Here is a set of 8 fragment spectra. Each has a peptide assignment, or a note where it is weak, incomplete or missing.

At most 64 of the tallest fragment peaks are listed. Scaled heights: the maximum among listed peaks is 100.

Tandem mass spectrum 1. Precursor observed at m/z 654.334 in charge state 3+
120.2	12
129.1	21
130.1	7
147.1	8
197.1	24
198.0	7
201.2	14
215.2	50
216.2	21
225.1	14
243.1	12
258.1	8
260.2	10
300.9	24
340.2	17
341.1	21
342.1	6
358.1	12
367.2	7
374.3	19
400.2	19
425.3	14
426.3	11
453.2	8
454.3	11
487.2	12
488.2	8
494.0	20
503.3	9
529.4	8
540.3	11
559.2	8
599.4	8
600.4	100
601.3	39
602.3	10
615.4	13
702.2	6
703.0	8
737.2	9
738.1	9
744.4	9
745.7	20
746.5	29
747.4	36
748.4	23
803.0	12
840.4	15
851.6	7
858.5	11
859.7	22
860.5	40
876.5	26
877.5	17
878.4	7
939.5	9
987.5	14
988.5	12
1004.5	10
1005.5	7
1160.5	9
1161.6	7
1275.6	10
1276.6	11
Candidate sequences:
1. ELDISKN(deam)GVQEFPENIK (probable)
Fragment assignments: {"147.1": "y1 +K", "260.2": "y2 +I", "374.3": "y3 +N", "503.3": "y4 +E", "600.4": "y5 +P", "300.9": "y5++", "747.4": "y6 +F", "876.5": "y7 +E", "1004.5": "y8 +Q", "1160.5": "y10 +GV", "1275.6": "y11 +N(deam)", "243.1": "b2 +EL", "358.1": "b3 +D", "858.5": "b8", "129.1": "y1-H2O", "494.0": "y8-H2O++", "225.1": "b2-H2O", "340.2": "b3-H2O", "540.3": "b5-H2O", "215.2": "a2", "120.2": "imm F", "601.3": "y5 isotope", "877.5": "y7 isotope", "1005.5": "y8 isotope", "1161.6": "y10 isotope"}

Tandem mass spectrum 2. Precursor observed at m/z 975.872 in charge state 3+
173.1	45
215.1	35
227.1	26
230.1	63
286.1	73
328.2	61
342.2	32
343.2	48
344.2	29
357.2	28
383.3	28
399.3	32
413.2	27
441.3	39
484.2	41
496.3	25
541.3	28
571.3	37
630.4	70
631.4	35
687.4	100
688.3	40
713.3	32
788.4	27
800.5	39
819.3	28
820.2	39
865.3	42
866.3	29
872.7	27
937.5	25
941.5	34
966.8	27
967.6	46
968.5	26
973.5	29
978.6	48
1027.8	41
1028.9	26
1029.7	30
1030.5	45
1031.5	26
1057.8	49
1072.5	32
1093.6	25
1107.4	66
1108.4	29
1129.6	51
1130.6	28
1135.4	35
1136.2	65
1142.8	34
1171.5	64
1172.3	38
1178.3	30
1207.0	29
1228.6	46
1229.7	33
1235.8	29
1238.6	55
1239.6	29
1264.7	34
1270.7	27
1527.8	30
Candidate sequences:
1. TALLDAAGVASLLTTAEVVVTEIPKE(cam)EK (unlikely)
2. TALLDAAGVASLLTTAEVVVTEIPKEE(cam)K (unlikely)
3. TALLDAAGVASLLTTAEVVVTEIPK(cam)EEK (unlikely)
Localization is not certain.
Fragment assignments, assuming the first: {"687.4": "y5", "1030.5": "y8 +TEI", "1129.6": "y9 +V", "1228.6": "y10 +V", "1527.8": "y13 +AEV", "865.3": "y15++ +TT", "978.6": "y17++ +LL", "1057.8": "y19++ +AS", "1107.4": "y20++ +V", "1135.4": "y21++ +G", "1171.5": "y22++ +A", "1207.0": "y23++ +A", "173.1": "b2 +TA", "286.1": "b3 +L", "399.3": "b4 +L", "713.3": "b8", "357.2": "b8++", "496.3": "b5-H2O", "688.3": "y5 isotope", "1031.5": "y8 isotope", "1130.6": "y9 isotope", "1229.7": "y10 isotope"}

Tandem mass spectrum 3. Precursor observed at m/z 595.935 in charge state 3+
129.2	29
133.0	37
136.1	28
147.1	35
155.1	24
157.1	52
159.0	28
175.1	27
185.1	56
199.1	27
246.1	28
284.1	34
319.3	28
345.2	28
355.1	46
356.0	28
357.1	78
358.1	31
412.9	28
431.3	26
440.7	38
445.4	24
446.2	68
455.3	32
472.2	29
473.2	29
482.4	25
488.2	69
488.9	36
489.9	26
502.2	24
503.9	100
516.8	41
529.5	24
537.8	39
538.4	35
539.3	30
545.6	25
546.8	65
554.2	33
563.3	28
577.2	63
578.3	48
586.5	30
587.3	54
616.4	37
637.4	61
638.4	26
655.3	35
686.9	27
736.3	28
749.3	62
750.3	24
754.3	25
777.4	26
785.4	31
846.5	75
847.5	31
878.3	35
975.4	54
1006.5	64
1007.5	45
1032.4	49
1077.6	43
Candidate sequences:
1. HSTEVTVGPEGDMPC(pam)R (likely)
Fragment assignments: {"175.1": "y1 +R", "446.2": "y3 +PC(pam)", "577.2": "y4 +M", "749.3": "y6 +GD", "878.3": "y7 +E", "975.4": "y8 +P", "488.2": "y8++", "1032.4": "y9 +G", "516.8": "y9++", "554.2": "b5", "655.3": "b6 +T", "754.3": "b7 +V", "157.1": "y1-H2O", "736.3": "b7-H2O", "750.3": "y6 isotope"}

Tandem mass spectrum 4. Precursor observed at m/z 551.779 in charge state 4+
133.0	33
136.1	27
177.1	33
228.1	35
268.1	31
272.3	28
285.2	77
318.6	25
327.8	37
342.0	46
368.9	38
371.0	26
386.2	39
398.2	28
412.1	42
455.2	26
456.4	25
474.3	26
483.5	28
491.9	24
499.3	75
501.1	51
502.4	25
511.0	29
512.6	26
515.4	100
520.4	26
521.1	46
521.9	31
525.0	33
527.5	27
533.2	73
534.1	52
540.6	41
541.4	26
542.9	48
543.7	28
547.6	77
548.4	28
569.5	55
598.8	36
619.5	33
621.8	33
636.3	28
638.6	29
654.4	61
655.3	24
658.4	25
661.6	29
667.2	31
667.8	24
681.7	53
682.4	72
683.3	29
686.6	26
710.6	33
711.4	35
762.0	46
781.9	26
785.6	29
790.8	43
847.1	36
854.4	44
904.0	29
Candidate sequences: unknown

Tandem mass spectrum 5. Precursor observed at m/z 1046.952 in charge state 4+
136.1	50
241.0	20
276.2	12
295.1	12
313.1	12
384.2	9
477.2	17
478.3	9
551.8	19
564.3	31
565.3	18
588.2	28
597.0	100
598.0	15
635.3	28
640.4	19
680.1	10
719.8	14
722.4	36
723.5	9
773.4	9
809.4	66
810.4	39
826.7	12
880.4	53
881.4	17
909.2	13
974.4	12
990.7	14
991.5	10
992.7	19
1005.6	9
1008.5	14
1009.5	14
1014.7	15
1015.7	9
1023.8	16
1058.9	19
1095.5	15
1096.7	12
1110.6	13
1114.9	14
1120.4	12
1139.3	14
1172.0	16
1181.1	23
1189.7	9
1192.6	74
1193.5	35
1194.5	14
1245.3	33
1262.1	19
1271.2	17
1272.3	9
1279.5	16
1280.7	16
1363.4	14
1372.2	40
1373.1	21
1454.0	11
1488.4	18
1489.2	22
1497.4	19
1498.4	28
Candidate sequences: no peptide assigned

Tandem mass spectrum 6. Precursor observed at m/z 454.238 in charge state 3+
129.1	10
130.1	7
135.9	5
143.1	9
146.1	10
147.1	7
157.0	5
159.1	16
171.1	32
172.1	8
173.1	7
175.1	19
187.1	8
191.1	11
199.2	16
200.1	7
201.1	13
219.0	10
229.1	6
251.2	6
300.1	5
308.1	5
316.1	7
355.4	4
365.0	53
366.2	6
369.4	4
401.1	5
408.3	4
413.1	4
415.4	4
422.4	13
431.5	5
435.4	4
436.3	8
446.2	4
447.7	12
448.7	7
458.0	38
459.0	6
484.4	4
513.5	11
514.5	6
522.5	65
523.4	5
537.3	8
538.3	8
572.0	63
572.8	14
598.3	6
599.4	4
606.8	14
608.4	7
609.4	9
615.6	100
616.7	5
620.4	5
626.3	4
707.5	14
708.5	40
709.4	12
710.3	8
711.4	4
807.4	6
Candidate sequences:
1. MADEDALRK(carb)IR (likely)
Fragment assignments: {"365.0": "y5++", "458.0": "y7++ +DA", "522.5": "y8++ +E", "537.3": "b9++", "513.5": "y8-H2O++", "175.1": "y1 or a2", "615.6": "y10++ or y4"}

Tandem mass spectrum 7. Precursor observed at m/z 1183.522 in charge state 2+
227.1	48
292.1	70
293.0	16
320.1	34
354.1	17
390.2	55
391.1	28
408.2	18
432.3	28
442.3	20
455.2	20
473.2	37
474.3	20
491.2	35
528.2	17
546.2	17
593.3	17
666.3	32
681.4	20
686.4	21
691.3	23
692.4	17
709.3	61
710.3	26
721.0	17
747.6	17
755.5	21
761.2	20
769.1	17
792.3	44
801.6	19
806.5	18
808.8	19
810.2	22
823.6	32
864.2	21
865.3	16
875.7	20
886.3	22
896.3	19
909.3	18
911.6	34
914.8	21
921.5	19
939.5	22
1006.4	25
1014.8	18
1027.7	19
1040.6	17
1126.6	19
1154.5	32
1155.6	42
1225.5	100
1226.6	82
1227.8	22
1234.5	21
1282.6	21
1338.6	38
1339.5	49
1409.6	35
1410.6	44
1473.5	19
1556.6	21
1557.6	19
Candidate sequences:
1. (cam)-DFPEYTFAIADEEDYAGEVK (unlikely)
2. D(cam)FPEYTFAIADEEDYAGEVK (unlikely)
3. DFPE(cam)YTFAIADEEDYAGEVK (unlikely)
Localization is not certain.
Fragment assignments, assuming the first: {"432.3": "y4", "666.3": "y6 +YA", "1154.5": "y10", "1225.5": "y11 +A", "1338.6": "y12 +I", "1409.6": "y13 +A", "1556.6": "y14 +F", "320.1": "b2 +(cam)-DF", "546.2": "b4 +PE", "709.3": "b5 +Y", "810.2": "b6 +T", "528.2": "b4-H2O", "691.3": "b5-H2O", "792.3": "b6-H2O", "939.5": "b7-H2O", "292.1": "a2", "710.3": "b5 isotope", "1226.6": "y11 isotope", "1557.6": "y14 isotope"}

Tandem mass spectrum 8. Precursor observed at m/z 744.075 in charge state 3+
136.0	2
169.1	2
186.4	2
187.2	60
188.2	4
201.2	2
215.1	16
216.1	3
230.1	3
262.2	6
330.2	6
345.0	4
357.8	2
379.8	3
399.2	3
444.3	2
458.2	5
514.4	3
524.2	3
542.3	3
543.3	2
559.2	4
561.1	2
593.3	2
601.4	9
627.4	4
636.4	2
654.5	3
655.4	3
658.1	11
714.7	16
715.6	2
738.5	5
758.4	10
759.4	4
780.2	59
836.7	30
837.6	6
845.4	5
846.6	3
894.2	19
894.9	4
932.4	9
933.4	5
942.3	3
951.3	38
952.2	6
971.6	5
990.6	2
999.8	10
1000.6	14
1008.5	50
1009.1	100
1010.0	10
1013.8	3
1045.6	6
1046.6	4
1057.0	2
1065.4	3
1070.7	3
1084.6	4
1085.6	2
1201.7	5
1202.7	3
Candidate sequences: unidentified

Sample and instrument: The biological material was derived from Homo sapiens. Sample details: strain: HEK293T; material: cells; treatment: biotin; extract: streptavidin pull-down of biotinylated proteins. Proteins were proteolysed with trypsin. Instrument: Orbitrap Fusion (fragmentation by HCD). Low-resolution MS/MS; allow 0.5 m/z on fragment masses.